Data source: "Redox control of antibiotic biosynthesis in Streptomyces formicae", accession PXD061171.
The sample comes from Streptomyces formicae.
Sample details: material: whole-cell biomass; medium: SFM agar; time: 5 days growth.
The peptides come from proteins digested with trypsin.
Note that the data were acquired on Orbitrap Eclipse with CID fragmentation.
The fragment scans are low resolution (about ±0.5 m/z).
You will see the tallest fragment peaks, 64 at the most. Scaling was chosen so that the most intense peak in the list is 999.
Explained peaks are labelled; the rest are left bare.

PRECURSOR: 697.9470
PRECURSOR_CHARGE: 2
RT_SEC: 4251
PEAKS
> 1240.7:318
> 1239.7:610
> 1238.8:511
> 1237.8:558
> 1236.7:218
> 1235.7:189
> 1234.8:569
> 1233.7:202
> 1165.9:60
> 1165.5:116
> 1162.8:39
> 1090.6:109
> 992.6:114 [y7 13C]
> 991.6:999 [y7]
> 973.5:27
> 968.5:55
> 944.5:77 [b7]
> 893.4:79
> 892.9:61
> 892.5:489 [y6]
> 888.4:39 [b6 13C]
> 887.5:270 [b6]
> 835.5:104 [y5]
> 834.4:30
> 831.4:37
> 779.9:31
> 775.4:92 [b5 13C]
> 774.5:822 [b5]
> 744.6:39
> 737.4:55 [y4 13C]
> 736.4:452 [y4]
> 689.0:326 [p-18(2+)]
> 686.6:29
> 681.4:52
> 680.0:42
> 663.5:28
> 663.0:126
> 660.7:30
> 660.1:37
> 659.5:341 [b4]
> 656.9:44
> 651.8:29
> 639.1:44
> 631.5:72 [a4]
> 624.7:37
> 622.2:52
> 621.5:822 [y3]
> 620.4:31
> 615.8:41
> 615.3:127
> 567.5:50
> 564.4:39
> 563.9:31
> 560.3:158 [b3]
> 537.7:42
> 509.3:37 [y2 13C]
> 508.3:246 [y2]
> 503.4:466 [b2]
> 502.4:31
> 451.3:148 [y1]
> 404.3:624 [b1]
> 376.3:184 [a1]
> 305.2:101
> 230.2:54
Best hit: [TMTpro]-VVGVDLGK[TMTpro]
P(correct): 0.99
Mods: a TMTpro tag on the N-terminus and a TMTpro tag on K8
Molecular formula: C51[13C]14H113N11[15N]4O17
Monoisotopic mass: 1393.8790 Da
Error: +0.3 ppm
Share of listed intensity explained: 58%
Bond coverage: 7 of 7
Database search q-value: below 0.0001
Protein: Dihydrolipoamide dehydrogenase (KY5_5052, A0A291QE33)
Species: Streptomyces formicae
Observed mass: 1393.879 Da
Stretches of unproven order: none